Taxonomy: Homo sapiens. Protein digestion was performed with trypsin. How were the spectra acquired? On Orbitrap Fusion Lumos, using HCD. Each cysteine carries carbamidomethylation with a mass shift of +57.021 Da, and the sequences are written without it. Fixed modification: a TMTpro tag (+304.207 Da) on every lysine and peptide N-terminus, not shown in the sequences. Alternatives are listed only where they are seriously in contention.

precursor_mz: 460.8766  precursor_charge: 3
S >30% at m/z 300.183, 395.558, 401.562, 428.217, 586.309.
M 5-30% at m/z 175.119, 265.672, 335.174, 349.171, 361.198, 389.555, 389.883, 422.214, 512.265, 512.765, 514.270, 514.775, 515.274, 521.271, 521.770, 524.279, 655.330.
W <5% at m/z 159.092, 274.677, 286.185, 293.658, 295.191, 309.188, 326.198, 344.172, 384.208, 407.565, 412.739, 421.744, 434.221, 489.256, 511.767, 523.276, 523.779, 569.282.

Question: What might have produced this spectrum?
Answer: S(ph)RS(ph)PQWR
How sure: 99%

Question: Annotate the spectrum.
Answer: W immonium = 159.09; y_1 = 175.12; b_2-H3PO4^2 = 265.67; y_4^2 = 293.66; y_2-NH3 = 344.17; b_3-H3PO4^2 = 349.17; y_2 = 361.20; prec-H3PO4^3 = 428.22; y_3 = 489.26; y_4-NH3 = 569.28; y_4 = 586.31; y_5-H3PO4 = 655.33

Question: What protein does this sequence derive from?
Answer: Serine/arginine repetitive matrix protein 2 (SRRM2, Q9UQ35), residues 508 to 514.

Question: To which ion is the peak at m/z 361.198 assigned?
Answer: Assignment for m/z 361.198: y_2, i.e. the last 2 residues (WR), charge 1+.